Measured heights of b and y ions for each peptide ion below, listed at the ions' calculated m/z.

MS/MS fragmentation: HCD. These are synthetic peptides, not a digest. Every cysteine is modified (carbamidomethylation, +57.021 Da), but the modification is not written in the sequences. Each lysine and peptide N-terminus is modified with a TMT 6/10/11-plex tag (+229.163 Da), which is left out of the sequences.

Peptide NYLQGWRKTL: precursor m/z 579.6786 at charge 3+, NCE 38
132.102  7 "y(1)"
233.150  10 "y(2)"
344.213  40 "b(1)"
466.798  3 "y(5)^2"
495.308  10 "y(6)^2"
507.276  100 "b(2)"
559.338  13 "y(7)^2"
590.407  50 "y(3)"
615.880  17 "y(8)^2"
620.361  70 "b(3)"
697.411  37 "y(9)^2"
748.419  37 "b(4)"
805.441  43 "b(5)"
991.520  7 "b(6)"

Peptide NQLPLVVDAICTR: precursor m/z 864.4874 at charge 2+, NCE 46
175.119  38 "y(1)"
276.167  13 "y(2)"
344.213  93 "b(1)"
436.197  9 "y(3)"
472.272  100 "b(2)"
549.281  5 "y(4)"
585.356  44 "b(3)"
620.318  64 "y(5)"
682.409  5 "b(4)"
735.345  5 "y(6)"
795.493  22 "b(5)"
834.414  4 "y(7)"
894.561  7 "b(6)"
933.482  4 "y(8)"
1046.566  2 "y(9)"
1108.656  2 "b(8)"
1143.619  10 "y(10)"
1256.703  1 "y(11)"

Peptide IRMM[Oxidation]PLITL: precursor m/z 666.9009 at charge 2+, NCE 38
132.102  18 "y(1)"
233.150  100 "y(2)"
346.234  4 "y(3)"
389.219  10 "b(4)^2"
437.746  23 "b(5)^2"
494.288  72 "b(6)^2"
499.355  7 "b(2)"
550.830  36 "b(7)^2"
556.370  7 "y(5)"
601.354  13 "b(8)^2"
777.431  4 "b(4)"
874.484  1 "b(5)"
987.568  16 "b(6)"
1100.652  6 "b(7)"

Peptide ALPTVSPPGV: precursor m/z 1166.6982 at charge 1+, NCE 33
272.160  18 "y(3)"
301.207  41 "b(1)"
369.213  97 "y(4)"
414.291  100 "b(2)"
456.245  8 "y(5)"
511.344  4 "b(3)"
612.392  30 "b(4)"
711.460  38 "b(5)"
753.414  7 "y(8)"
798.492  51 "b(6)"
866.498  1 "y(9)"
895.545  2 "b(7)"

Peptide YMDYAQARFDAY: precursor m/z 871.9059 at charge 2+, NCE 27
253.118  1 "y(2)"
393.234  10 "b(1)"
524.274  5 "b(2)"
614.803  9 "b(8)^2"
639.301  43 "b(3)"
671.315  2 "y(5)"
688.337  3 "b(9)^2"
742.352  2 "y(6)"
745.850  100 "b(10)^2"
781.369  14 "b(11)^2"
802.364  8 "b(4)"
870.410  3 "y(7)"
873.401  11 "b(5)"
941.448  5 "y(8)"
1001.460  8 "b(6)"
1072.497  5 "b(7)"
1104.511  43 "y(9)"
1219.538  7 "y(10)"
1350.578  13 "y(11)"

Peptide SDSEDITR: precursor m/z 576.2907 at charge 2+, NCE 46
175.119  100 "y(1)"
276.167  12 "y(2)"
317.202  9 "b(1)"
389.251  48 "y(3)"
432.229  27 "b(2)"
504.278  12 "y(4)"
519.261  20 "b(3)"
633.320  4 "y(5)"
648.304  23 "b(4)"
720.352  27 "y(6)"
763.331  89 "b(5)"
977.462  6 "b(7)"